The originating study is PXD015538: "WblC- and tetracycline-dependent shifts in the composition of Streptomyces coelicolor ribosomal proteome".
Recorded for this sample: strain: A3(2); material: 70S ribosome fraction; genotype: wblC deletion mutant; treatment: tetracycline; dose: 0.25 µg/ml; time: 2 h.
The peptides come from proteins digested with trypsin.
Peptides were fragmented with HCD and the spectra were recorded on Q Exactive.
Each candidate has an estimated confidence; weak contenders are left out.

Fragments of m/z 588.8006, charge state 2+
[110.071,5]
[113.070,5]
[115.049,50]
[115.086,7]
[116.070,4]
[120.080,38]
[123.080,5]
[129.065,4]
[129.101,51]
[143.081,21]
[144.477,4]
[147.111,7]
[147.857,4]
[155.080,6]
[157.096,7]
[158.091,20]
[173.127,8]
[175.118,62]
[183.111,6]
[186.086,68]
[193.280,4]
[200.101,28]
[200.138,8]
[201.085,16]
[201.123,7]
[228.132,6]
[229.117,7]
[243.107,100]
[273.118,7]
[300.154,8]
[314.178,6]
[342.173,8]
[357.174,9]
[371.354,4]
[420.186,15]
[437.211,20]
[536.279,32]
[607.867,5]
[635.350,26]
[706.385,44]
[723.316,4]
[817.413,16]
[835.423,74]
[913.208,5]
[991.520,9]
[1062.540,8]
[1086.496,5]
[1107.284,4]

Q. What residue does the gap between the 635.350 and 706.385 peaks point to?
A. gap=71.035; residue=alanine (A); residue mass=71.037

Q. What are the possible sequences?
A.
1. [Carbamyl]-AAGVEAVVFDR (confidence 90%)

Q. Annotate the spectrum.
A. 175.118 [y1] | 437.211 [y3] | 536.279 [y4] | 635.350 [y5] | 706.385 [y6] | 835.423 [y7] | 991.520 [y9] | 1062.540 [y10] | 115.049 [b1] | 186.086 [b2] | 243.107 [b3] | 342.173 [b4] | 273.118 [y2-NH3] | 420.186 [y3-NH3] | 817.413 [y7-H2O] | 158.091 [a2] | 314.178 [a4] | 129.065 [internal AG] | 129.101 [internal GV-CO] | 157.096 [internal GV] | 201.085 [internal EA] | 201.123 [internal VE-CO] | 228.132 [internal AGV] | 229.117 [internal VE] | 300.154 [internal VEA] | 357.174 [internal AGVE] | 120.080 [F immonium]

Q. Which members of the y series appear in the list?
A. y1, y3, y4, y5, y6, y7, y9 and y10.

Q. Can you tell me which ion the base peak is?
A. mz=243.107; ion=b3; description=the first 3 residues (AAG), charge 1+

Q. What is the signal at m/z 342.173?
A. m/z 342.173 = b4; the first 4 residues (AAGV), charge 1+.